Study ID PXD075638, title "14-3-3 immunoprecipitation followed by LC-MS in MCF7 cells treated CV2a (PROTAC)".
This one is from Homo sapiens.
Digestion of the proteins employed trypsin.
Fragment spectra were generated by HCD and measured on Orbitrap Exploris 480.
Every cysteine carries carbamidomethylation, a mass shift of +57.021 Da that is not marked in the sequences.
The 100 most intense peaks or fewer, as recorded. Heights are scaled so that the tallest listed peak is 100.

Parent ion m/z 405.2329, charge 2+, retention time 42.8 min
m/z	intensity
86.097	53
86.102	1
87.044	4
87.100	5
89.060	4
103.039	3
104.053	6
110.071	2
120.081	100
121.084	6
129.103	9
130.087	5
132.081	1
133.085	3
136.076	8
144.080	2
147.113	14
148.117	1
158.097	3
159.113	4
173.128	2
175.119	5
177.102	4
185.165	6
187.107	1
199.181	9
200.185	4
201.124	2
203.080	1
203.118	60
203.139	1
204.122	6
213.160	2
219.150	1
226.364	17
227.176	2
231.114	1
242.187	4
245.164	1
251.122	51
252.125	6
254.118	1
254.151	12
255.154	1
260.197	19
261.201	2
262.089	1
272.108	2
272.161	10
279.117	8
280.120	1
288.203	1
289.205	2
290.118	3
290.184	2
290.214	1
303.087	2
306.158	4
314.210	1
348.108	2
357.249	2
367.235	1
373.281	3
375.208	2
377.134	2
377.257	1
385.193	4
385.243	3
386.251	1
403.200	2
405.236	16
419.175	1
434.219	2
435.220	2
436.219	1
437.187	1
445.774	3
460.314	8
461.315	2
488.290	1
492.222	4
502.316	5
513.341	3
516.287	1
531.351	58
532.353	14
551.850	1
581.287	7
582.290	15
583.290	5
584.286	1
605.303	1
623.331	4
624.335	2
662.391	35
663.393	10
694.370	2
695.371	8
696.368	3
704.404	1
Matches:
1) FMASILK | 0.99
Modifications: none
Monoisotopic mass: 808.4517 Da
Cleavages seen: 6 of 6
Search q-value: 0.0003
Order not shown by the fragments: none
Marked peaks: 120.081 is immonium F; 531.351 is y5+; 86.097 is immonium L/I; 251.122 is a2+; 662.391 is y6+; 260.197 is y2+; 405.236 is p++; 147.113 is y1+; 532.353 is y5+ 13C; 254.151 is int ASI-H2O; 272.161 is int ASI; 663.393 is y6+ 13C; 199.181 is int IL-CO; 129.103 is y1-H2O+; 460.314 is y4+; 279.117 is b2+; 121.084 is immonium F 13C; 252.125 is a2+ 13C; 104.053 is immonium M; 130.087 is y1-NH3+; 87.100 is immonium L/I 13C; 242.187 is y2-H2O+; 385.243 is int ASIL; 373.281 is y3+; 290.118 is int MAS; 513.341 is y5-H2O+; 403.200 is int MASI; 272.108 is int MAS-H2O; 173.128 is int SI-CO; 201.124 is int SI; 227.176 is int IL; 261.201 is y2+ 13C; 461.315 is y4+ 13C; 419.175 is b4-H2O+; 280.120 is b2+ 13C; 255.154 is int ASI-H2O 13C; 437.187 is b4+; 314.210 is int SIL; 148.117 is y1+ 13C